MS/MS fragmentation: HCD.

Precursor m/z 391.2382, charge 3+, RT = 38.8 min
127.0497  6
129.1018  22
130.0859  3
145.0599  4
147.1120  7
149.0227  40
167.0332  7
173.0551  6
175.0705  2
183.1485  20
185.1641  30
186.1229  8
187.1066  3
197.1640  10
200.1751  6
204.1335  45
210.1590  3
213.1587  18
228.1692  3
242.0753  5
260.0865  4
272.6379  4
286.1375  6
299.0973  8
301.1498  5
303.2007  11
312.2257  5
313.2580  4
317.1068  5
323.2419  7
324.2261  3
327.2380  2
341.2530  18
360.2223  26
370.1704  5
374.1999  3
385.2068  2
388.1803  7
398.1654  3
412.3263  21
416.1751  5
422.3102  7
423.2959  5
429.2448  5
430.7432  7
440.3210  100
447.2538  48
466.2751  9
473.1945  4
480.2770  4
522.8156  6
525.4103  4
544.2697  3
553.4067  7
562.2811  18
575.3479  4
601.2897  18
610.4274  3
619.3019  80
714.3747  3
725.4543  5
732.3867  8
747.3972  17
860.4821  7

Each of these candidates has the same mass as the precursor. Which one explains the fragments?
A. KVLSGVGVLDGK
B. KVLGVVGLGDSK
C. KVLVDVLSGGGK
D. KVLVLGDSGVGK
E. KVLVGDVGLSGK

KVLVLGDSGVGK (D).

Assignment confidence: firm
Fragment ions: int(SG-18) = 127.0497, y1-18 = 129.1018, y1-17 = 130.0859, int(SG) = 145.0599, y1 = 147.1120, int(GD) = 173.0551, int(VL-28) = 185.1641, y2-18 = 186.1229, y2-17 = 187.1066, a2 = 200.1751, y2 = 204.1335, b2-18 = 210.1590, int(VL) = 213.1587, b2 = 228.1692, int(GDS-18) = 242.0753, int(GDS) = 260.0865, y6-18(2+) = 272.6379, int(LGD) = 286.1375, y7-18(2+) = 301.1498, y3 = 303.2007, int(VLV) = 312.2257, a3 = 313.2580, int(GDSG) = 317.1068, b3-18 = 323.2419, b3-17 = 324.2261, b3 = 341.2530, y4 = 360.2223, int(VLGD) = 385.2068, a4 = 412.3263, b4-18 = 422.3102, b4-17 = 423.2959, y5-18 = 429.2448, b4 = 440.3210, y5 = 447.2538, a5 = 525.4103, y6-18 = 544.2697, b5 = 553.4067, y6 = 562.2811, y7-18 = 601.2897, b6 = 610.4274, y7 = 619.3019, y8-18 = 714.3747, b7 = 725.4543, y8 = 732.3867